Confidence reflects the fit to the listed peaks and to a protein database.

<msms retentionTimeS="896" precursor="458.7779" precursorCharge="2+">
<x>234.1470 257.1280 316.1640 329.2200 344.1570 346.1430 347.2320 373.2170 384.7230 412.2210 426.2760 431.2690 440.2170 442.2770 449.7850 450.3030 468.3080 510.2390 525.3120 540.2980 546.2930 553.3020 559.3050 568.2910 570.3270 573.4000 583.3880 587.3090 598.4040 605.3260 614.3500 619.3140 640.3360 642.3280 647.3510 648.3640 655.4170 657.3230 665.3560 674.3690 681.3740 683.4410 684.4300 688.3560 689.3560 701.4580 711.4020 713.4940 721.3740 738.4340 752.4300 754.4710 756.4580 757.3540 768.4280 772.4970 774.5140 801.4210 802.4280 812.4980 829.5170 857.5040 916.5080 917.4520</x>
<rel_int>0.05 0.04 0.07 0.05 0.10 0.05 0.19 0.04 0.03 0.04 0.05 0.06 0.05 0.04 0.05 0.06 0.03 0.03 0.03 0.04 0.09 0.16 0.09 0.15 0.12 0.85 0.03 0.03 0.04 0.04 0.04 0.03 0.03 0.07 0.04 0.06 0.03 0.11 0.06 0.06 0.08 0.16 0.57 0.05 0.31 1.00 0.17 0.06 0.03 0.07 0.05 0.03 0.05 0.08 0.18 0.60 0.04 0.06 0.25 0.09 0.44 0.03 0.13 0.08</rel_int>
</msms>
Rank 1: SGAQIILSK
Confidence: near certain, 99%
Modifications: none | Formula: C40H73N11O13 | Precursor error: +2.5 ppm | Measured neutral mass: 915.541 Da
Fragment assignments: y2 at 234.1470 | internal-GAQ at 257.1280 | a4 at 316.1640 | y3-H2O at 329.2200 | b4 at 344.1570 | y3 at 347.2320 | internal-AQII at 426.2760 | b5-NH3 at 440.2170 | b6-NH3 at 553.3020 | b6 at 570.3270 | y5 at 573.4000 | y6-NH3 at 684.4300 | y6 at 701.4580 | b8-H2O at 752.4300 | y7 at 772.4970 | y8-NH3 at 812.4980 | y8 at 829.5170

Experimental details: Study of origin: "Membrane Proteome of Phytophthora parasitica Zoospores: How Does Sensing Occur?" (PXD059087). Sample species: Phytophthora nicotianae. Experimental condition: material: zoospore flagella membrane fraction; time: zoospore stage; medium: V8 liquid medium, then 2% water agar for 7 days, zoospores released in water; extract: membrane-enriched (Mem-PER), SDS-PAGE gel band in-gel tryptic digest. The proteins had been digested by trypsin. Note that the instrument was timsTOF Pro.